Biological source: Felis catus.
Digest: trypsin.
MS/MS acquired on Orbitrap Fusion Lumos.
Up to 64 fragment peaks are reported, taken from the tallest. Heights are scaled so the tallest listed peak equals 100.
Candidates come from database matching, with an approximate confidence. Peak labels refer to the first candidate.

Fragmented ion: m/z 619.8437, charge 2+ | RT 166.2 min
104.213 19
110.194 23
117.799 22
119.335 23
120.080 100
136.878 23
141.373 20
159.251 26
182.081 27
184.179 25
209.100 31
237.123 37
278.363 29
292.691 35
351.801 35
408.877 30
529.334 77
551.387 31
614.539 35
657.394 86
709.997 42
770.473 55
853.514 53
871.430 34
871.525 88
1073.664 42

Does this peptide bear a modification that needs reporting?
Yes, a TMT 6/10/11-plex tag on the N-terminus.

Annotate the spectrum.
120.080: imm F, 237.123: y2, 529.334: b2, 657.394: b3, 770.473: b4, 853.514: b5-H2O, 871.525: b5

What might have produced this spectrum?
{"[+229.1629]-WLQLTMFA": 0.99}

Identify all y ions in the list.
y2.

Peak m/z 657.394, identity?
At m/z 657.394 the ion is b3, which denotes the first 3 residues (WLQ), charge 1+.

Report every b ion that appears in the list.
b2, b3, b4 and b5.

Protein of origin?
Calpain-1 catalytic subunit (IARS1, A0ABI7ZY33), residues 795 to 802.